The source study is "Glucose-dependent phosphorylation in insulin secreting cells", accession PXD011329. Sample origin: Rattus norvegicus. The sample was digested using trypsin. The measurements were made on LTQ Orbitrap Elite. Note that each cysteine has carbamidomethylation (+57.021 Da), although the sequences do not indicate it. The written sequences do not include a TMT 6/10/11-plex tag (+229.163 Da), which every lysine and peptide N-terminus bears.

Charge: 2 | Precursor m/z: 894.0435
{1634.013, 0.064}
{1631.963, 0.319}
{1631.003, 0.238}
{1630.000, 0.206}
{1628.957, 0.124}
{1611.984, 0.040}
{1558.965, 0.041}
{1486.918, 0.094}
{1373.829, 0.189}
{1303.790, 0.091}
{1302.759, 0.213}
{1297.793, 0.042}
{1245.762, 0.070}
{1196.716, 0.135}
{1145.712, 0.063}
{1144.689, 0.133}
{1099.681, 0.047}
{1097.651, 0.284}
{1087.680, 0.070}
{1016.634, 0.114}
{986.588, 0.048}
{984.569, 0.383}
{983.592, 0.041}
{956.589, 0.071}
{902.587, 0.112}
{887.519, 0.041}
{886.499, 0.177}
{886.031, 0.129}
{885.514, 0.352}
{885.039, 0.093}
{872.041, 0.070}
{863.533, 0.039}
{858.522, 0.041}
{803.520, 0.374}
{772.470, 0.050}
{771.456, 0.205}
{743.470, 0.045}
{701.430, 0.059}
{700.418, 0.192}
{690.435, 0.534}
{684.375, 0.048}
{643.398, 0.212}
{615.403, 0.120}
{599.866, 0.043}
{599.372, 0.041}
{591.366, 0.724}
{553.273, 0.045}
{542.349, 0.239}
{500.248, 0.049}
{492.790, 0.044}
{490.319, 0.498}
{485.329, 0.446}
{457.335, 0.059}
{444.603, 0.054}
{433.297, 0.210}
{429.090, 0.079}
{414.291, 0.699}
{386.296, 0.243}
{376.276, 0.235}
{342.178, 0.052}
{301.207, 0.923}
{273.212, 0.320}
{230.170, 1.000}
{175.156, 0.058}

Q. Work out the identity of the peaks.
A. cleaved tag = 230.170, a(1) = 273.212, b(1) = 301.207, internal GANV = 342.178, y(1) = 376.276, a(2) = 386.296, b(2) = 414.291, y(2) = 433.297, a(3) = 457.335, b(3) = 485.329, y(3) = 490.319, b(4) = 542.349, y(4) = 591.366, a(5) = 615.403, b(5) = 643.398, y(5) = 690.435, b(6) = 700.418, b(7) = 771.456, y(6) = 803.520, precursor-H2O++ = 885.039, y(7) = 902.587, b(9) = 984.569, y(8) = 1016.634, b(10) = 1097.651, y(10) = 1144.689, b(11) = 1196.716, y(12) = 1302.759

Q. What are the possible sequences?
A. AIAGTGANVIVTGGK
How sure: 0.99

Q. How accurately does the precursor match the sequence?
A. From the calculated m/z, 894.0432, an error of +0.3 ppm follows.

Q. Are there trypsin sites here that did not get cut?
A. No missed sites.

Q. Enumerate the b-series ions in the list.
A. b1, b2, b3, b4, b5, b6, b7, b9, b10 and b11.

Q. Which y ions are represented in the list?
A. y1, y2, y3, y4, y5, y6, y7, y8, y10 and y12.